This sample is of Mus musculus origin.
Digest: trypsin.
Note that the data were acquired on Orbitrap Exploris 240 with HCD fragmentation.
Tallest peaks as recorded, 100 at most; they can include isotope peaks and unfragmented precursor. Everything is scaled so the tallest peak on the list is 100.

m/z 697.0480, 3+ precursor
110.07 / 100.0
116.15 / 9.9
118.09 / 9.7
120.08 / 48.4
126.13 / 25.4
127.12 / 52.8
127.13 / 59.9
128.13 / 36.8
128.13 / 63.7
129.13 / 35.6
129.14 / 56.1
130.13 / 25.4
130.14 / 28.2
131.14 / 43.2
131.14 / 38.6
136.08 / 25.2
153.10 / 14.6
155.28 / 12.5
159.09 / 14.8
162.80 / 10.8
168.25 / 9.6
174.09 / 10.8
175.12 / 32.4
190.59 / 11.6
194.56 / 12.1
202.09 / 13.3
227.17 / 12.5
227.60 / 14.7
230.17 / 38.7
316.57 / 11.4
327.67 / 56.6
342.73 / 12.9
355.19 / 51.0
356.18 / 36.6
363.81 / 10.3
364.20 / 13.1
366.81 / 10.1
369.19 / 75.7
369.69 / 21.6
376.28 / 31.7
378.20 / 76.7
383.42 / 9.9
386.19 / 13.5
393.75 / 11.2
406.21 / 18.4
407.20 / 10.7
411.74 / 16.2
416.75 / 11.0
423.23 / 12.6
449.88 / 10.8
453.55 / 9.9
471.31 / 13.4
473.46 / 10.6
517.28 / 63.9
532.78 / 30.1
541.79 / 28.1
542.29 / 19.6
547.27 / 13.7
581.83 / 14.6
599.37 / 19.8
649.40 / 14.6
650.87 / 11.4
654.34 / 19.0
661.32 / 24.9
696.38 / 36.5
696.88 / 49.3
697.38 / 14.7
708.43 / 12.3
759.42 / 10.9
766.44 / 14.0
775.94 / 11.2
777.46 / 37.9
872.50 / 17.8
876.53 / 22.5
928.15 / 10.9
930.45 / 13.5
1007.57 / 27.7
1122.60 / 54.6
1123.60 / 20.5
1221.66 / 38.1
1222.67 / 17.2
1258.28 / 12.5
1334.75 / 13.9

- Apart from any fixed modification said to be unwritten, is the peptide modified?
  Yes, report a TMT 6/10/11-plex tag on the N-terminus.

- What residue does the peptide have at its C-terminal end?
  Arginine, written R.

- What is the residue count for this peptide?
  16 residues in total.

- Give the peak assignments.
  y1 = 175.12, y3 = 423.23, y5 = 649.40, y6 = 777.46, y7 = 876.53, y8 = 1007.57, y9 = 1122.60, y10 = 1221.66, y11 = 1334.75, b3 = 517.28, b4 = 654.34, b4^2 = 327.67, b5^2 = 378.20, b8^2 = 541.79, y3-NH3 = 406.21, b5-H2O^2 = 369.19, b8-H2O^2 = 532.78, internal LL = 227.17, immonium H = 110.07, immonium F = 120.08, cleaved tag = 230.17, reporter ion = 126.13, reporter ion = 127.12, reporter ion = 127.13, reporter ion = 128.13, reporter ion = 128.13, reporter ion = 129.13, reporter ion = 129.14, reporter ion = 130.13, reporter ion = 130.14, reporter ion = 131.14, reporter ion = 131.14, b5-H2O^2+i = 369.69, b8^2+i = 542.29, y9+i = 1123.60, y10+i = 1222.67

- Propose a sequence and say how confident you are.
  (tmt)-SAEHTLVDMVQLLFTR
Conf.: 0.99
Close rivals: none close

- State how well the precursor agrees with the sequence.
  With a calculated m/z of 697.0486, the error comes to -0.9 ppm.

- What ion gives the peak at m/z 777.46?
  m/z 777.46 is due to y6, that is, the last 6 residues (QLLFTR), charge 1+.

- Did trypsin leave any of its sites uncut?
  None were missed.